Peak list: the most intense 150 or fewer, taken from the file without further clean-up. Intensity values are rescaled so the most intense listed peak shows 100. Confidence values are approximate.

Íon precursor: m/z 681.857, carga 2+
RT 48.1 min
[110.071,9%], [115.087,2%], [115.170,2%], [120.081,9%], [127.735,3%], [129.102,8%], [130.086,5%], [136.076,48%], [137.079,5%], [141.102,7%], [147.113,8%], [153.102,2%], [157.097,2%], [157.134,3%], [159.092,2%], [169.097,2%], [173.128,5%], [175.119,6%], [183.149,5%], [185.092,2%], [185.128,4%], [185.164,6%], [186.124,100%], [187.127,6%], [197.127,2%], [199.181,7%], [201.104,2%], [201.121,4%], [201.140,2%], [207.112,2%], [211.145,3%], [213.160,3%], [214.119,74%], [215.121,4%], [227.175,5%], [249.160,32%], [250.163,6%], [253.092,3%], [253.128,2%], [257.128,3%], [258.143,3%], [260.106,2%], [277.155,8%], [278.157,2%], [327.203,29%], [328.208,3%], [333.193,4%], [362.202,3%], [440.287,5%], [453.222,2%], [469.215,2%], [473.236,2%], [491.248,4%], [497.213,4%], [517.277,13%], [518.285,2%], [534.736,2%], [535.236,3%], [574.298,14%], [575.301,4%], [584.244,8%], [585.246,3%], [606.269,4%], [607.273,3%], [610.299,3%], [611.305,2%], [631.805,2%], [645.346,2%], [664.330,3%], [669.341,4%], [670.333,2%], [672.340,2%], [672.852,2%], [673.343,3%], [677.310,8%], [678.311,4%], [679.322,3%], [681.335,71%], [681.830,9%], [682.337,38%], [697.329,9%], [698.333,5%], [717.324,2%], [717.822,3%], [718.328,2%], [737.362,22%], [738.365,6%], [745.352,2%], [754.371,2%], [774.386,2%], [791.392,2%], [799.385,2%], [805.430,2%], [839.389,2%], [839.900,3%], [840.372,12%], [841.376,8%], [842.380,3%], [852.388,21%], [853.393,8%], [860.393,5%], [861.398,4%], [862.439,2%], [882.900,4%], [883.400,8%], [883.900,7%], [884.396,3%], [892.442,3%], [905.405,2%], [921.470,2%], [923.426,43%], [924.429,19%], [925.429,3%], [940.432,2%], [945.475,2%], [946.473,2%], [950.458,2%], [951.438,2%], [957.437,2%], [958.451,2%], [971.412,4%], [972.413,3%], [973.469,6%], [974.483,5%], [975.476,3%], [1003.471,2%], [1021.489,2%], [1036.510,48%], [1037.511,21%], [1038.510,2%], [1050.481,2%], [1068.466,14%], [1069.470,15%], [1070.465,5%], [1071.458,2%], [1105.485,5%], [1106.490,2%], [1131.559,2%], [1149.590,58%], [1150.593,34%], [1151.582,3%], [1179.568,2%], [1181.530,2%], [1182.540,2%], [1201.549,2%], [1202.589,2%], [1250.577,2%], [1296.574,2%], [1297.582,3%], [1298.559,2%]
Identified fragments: 186.124 a2+, 214.119 b2+, 1149.590 y10+, 136.076 imm. Y, 1036.510 y9+, 923.426 y8+, 1150.593 y10+ isotope, 327.203 b3+, 737.362 y6+, 852.388 y7+, 1037.511 y9+ isotope, 924.429 y8+ isotope, 574.298 y5+, 517.277 y4+, 853.393 y7+ isotope, 147.113 y1+, 129.102 y1-H2O+, 199.181 IL-CO internal, 738.365 y6+ isotope, 185.164 VI-CO internal, 187.127 a2+ isotope, 130.086 y1-NH3+, 227.175 IL internal, 137.079 imm. Y isotope, 440.287 b4+, 215.121 b2+ isotope, 575.301 y5+ isotope, 185.128 LA internal, 333.193 y2+, 213.160 VI internal, 328.208 b3+ isotope, 925.429 y8+ 2nd isotope, 157.134 LA-CO internal, 673.343 prec-NH3++, 159.092 imm. W, 518.285 y4+ isotope, 672.852 prec-H2O++, 1038.510 y9+ 2nd isotope, 185.092 PS internal, 157.097 PS-CO internal
Proposed peptide: [Carbamidomethyl]-GVILADYGPSWK (confidence 70%); alternatively something else (confidence 30%)
Measured neutral mass: 1361.699 Da

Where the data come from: The sample was prepared from Scophthalmus maximus. Sample details: material: liver lipid droplets; time: 48 hours post-injection; treatment: PBS injection (control). The proteins underwent trypsin digestion. MS2 spectra: HCD, acquired on Q Exactive HF.